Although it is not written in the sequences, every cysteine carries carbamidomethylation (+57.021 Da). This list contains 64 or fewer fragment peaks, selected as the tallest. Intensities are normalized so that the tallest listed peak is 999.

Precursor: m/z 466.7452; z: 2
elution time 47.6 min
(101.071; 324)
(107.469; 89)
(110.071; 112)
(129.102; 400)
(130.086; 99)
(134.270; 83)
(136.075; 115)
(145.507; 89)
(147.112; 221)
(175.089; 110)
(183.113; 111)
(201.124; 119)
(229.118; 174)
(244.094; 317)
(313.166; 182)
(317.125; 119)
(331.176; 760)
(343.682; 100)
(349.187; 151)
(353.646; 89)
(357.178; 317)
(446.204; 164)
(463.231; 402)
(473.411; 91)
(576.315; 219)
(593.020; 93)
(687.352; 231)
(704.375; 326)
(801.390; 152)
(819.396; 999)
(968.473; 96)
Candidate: IDQLNW(+15.99)K
Confidence: fairly high
Chemical formula: C42H65N11O13
Monoisotopic mass: 931.4763 Da
Matched intensity: 80%
Cleavages seen: 6 of 6
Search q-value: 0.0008
Species: Saccharomyces cerevisiae
Neutral mass: 931.476 Da
Peak identities: y1 (147.11) | y2 (349.19) | y3 (463.23) | y4 (576.32) | y5 (704.38) | y6 (819.40) | b2 (229.12) | b3 (357.18) | y1-H2O (129.10) | y1-NH3 (130.09) | y2-H2O (331.18) | y3-NH3 (446.20) | y5-NH3 (687.35) | y6-H2O (801.39) | a2 (201.12) | int DQ (244.09) | int NW(+15.99) (317.13) | immonium Q (101.07)

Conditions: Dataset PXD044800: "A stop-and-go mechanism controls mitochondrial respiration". Sample source (organism): Saccharomyces cerevisiae. Experimental condition: material: mitochondria. The protein sample was treated with trypsin for digestion. Instrument of acquisition: Orbitrap Exploris 480.